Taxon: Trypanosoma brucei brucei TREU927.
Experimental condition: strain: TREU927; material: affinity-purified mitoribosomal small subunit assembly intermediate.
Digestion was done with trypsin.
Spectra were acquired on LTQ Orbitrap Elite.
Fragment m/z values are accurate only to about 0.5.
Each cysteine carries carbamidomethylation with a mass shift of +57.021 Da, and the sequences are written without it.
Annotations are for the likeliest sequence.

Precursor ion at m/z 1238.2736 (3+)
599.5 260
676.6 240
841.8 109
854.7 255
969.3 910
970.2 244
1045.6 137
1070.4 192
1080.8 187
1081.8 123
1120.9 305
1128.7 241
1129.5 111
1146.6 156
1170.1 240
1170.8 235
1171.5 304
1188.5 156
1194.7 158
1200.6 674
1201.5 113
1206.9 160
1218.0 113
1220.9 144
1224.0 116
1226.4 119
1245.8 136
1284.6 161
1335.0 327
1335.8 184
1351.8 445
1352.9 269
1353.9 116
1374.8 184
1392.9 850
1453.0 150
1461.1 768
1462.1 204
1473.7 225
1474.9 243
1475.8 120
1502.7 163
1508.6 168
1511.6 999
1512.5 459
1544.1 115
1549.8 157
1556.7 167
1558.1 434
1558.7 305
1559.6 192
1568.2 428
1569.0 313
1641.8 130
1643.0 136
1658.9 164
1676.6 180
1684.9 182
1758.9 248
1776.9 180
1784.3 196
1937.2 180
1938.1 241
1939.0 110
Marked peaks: 1511.6 [y_29 2+], 969.3 [y_19 2+], 1461.1 [y_28 2+], 1351.8 [y_13], 1558.1 [b_30 2+], 1568.2 [y_30 2+ or y_15], 1335.0 [y_26 2+], 1120.9 [y_22 2+], 1352.9 [y_13 isotope], 599.5 [y_6], 854.7 [y_8], 1758.9 [b_17-H2O], 1474.9 [b_14 isotope], 1128.7 [b_11-H2O or y_32 3+], 1938.1 [y_19 isotope], 676.6 [y_13 2+], 1170.1 [y_23 2+], 1473.7 [b_14], 1784.3 [b_35 2+], 1070.4 [y_21 2+], 1080.8 [y_10], 1374.8 [b_13], 1937.2 [y_19], 1776.9 [b_17], 1508.6 [b_29 2+], 1284.6 [y_25 2+], 1146.6 [b_11], 1045.6 [b_10], 1245.8 [b_12], 1641.8 [y_31 2+], 1081.8 [y_10 isotope], 841.8 [y_16 2+]
Proposed peptide: DSGATFLTHDTVEVTTTPSANSEPSSPERVPGVQAK (high)
Modifications: none
Molecular formula: C157H250N44O60
Calculated mass: 3711.7864 Da
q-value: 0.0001
From protein: Manganese/iron superoxide dismutase C-terminal domain-containing protein (Tb04.26G5.610, Q585I1)
Position in protein: 305-340
Protein's organism: Trypanosoma brucei
Precursor neutral mass: 3711.799 Da
Order not shown by the fragments: D1-T5, F6-L7, H9-D10, P18-A20, N21-E23, P24-S26, P27-E28, P31-A35